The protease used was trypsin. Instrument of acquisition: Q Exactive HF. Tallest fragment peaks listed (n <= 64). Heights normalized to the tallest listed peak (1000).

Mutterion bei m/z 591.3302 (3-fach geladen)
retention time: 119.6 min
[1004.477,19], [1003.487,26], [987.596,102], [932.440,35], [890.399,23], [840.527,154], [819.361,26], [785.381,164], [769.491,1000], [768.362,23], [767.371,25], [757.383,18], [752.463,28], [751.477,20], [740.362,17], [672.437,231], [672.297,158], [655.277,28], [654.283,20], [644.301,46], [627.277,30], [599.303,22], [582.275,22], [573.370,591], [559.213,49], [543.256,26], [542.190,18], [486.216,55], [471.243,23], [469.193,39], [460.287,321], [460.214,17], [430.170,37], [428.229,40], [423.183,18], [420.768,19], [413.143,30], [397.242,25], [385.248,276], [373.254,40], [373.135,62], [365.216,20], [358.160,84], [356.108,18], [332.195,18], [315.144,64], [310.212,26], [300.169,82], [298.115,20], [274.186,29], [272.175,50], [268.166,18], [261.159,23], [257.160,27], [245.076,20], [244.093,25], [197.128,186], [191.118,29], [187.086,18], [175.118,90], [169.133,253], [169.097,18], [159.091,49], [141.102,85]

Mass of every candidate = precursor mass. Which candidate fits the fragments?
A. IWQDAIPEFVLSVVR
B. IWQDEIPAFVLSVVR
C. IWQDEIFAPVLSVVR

C: IWQDEIFAPVLSVVR. Series b and y, matched ions: 9 for A, 12 for B and 18 for C.

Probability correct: 99%
Fragment assignments:
175.118 y1
274.186 y2
373.254 y3
460.287 y4
573.370 y5
672.437 y6
769.491 y7
385.248 y7 2+
840.527 y8
420.768 y8 2+
987.596 y9
300.169 b2
428.229 b3
543.256 b4
672.297 b5
785.381 b6
932.440 b7
1003.487 b8
257.160 y2-NH3
751.477 y7-H2O
752.463 y7-NH3
654.283 b5-H2O
767.371 b6-H2O
272.175 a2
644.301 a5
757.383 a6
141.102 int. AP-CO
169.097 int. AP
169.133 int. PV-CO
197.128 int. PV
244.093 int. QD
245.076 int. DE
261.159 int. IF
268.166 int. APV
310.212 int. PVL
315.144 int. WQ
332.195 int. IFA
358.160 int. DEI
373.135 int. QDE
397.242 int. PVLS
430.170 int. WQD
486.216 int. QDEI
559.213 int. WQDE
159.091 Imm-W